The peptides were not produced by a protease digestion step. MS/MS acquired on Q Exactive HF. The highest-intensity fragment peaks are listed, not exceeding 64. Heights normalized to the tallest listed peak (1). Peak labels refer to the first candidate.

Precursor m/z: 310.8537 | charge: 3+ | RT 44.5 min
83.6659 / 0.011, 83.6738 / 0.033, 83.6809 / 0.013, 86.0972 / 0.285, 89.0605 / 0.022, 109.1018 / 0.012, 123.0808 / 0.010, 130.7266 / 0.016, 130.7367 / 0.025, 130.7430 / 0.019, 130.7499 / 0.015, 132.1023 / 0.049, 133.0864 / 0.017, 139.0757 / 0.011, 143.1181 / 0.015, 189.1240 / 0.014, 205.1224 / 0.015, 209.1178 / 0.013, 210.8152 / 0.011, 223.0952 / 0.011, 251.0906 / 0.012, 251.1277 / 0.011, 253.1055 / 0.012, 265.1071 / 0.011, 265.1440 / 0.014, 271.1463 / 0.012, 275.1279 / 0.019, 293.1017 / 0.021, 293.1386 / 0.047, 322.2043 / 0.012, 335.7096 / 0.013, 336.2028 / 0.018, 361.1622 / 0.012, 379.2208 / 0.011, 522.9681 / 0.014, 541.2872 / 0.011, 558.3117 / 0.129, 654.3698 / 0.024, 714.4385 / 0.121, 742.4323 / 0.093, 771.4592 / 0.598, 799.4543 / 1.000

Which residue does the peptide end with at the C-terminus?
L/I, leucine or isoleucine.

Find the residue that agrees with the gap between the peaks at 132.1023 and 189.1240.
The gap amounts to 57.0217; the matching residue is glycine (G) at residue mass 57.0215.

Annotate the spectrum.
| m/z | ion |
|---|---|
| 132.1023 | y1 |
| 189.1240 | y2 |
| 558.3117 | b5 |
| 336.2028 | b6(2+) |
| 742.4323 | b7 |
| 799.4543 | b8 |
| 541.2872 | b5-NH3 |
| 271.1463 | b5-NH3(2+) |
| 654.3698 | b6-NH3 |
| 714.4385 | a7 |
| 771.4592 | a8 |
| 86.0972 | immonium L/I |

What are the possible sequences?
GRTSRIAGL
Est. probability: 95%

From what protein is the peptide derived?
Nicastrin (NCSTN, Q92542), residues 113 to 121.

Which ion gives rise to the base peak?
What appears at m/z 799.4543 is b8, namely the first 8 residues (GRTSRIAG), charge 1+.